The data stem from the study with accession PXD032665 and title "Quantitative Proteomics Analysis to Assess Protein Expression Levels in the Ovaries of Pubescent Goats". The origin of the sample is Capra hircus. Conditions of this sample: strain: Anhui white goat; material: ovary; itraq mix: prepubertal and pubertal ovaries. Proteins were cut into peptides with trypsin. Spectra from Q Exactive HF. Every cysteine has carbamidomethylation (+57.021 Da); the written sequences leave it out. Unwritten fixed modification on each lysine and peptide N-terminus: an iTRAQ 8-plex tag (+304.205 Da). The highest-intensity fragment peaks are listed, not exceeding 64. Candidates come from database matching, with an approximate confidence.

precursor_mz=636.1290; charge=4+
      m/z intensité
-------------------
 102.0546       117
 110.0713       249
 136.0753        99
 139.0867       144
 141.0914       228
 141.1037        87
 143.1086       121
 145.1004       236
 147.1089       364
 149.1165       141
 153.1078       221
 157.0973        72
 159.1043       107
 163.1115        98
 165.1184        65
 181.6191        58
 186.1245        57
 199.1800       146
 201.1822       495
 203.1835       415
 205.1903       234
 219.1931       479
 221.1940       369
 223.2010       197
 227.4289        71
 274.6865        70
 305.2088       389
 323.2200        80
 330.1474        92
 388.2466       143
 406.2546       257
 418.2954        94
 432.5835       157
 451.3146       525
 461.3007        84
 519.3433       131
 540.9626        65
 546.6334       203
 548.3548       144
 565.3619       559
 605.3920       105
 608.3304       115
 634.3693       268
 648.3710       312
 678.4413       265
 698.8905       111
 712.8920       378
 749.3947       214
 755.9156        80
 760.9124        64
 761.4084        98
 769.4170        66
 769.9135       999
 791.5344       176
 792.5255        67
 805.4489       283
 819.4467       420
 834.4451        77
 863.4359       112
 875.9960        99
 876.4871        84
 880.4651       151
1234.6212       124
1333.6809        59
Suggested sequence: TIDDNKENVILINK - 99%
PTMs: only the fixed ones
Molecular formula: C91[13C]21H193N28[15N]3O34
Mass error: -2.9 ppm
Intensity explained: 41%
Cleavages seen: 13 of 13
Order not shown by the fragments: none
Fragment assignments:
- 769.9135: b8++
- 565.3619: y2
- 451.3146: y1
- 819.4467: b9++
- 305.2088: tag ion
- 712.8920: b7++
- 648.3710: b6++
- 634.3693: b3
- 678.4413: y3
- 406.2546: b1
- 749.3947: b4
- 519.3433: b2
- 102.0546: imm E
- 863.4359: b5
- 875.9960: b10++
- 761.4084: b8-H2O++ 13C
- 760.9124: b8-H2O++